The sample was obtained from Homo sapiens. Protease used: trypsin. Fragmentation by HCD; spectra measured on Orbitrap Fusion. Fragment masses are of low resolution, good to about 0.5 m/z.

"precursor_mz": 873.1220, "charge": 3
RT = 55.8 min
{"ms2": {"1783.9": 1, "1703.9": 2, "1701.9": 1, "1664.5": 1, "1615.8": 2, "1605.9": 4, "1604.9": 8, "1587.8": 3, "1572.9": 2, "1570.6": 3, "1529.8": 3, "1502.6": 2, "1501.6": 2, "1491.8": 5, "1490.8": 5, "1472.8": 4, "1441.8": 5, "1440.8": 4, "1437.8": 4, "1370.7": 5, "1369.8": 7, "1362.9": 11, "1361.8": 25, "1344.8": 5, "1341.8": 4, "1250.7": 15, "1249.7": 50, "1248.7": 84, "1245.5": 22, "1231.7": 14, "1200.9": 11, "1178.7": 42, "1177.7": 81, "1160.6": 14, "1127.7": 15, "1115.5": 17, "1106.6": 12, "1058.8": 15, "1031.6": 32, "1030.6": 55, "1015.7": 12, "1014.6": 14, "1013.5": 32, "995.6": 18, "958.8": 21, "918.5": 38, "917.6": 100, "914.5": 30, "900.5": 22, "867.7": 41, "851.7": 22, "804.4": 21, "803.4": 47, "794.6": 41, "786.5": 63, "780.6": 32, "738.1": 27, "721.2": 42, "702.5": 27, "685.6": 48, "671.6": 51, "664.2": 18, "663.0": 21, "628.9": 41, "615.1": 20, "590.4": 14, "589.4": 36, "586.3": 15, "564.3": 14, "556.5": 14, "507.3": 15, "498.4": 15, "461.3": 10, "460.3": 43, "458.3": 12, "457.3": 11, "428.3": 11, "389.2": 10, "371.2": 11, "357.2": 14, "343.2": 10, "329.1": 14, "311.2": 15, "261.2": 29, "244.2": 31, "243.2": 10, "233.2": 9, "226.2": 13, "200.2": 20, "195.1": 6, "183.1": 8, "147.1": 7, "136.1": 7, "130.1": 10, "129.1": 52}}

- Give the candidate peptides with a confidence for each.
    KAQEEEAKVNEIAFINTLEAQNK | 0.99

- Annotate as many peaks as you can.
  147.1 y1+; 261.2 y2+; 389.2 y3+; 195.1 y3++; 460.3 y4+; 589.4 y5+; 702.5 y6+; 803.4 y7+; 917.6 y8+; 1030.6 y9+; 1177.7 y10+; 1248.7 y11+; 1361.8 y12+; 1490.8 y13+; 1604.9 y14+; 1703.9 y15+; 1245.5 y22++; 200.2 b2+; 457.3 b4+; 586.3 b5+; 786.5 b7+; 914.5 b8+; 1013.5 b9+; 507.3 b9++; 1127.7 b10+; 564.3 b10++; 628.9 b11++; 1369.8 b12+; 685.6 b12++; 1440.8 b13+; 721.2 b13++; 1587.8 b14+; 794.6 b14++; 958.8 b17++; 1115.5 b20++; 129.1 y1-H2O+; 243.2 y2-H2O+; 244.2 y2-NH3+; 371.2 y3-H2O+; 900.5 y8-NH3+; 1160.6 y10-NH3+; 1231.7 y11-NH3+; 1344.8 y12-NH3+; 1472.8 y13-H2O+; 183.1 b2-NH3+; 311.2 b3-NH3+; 995.6 b9-H2O+; 461.3 y4+ iso1; 590.4 y5+ iso1; 804.4 y7+ iso1; 918.5 y8+ iso1; 1014.6 b9+ iso1; 1031.6 y9+ iso1; 1178.7 y10+ iso1; 1249.7 y11+ iso1; 1362.9 y12+ iso1; 1370.7 b12+ iso1; 1491.8 y13+ iso1; 1605.9 y14+ iso1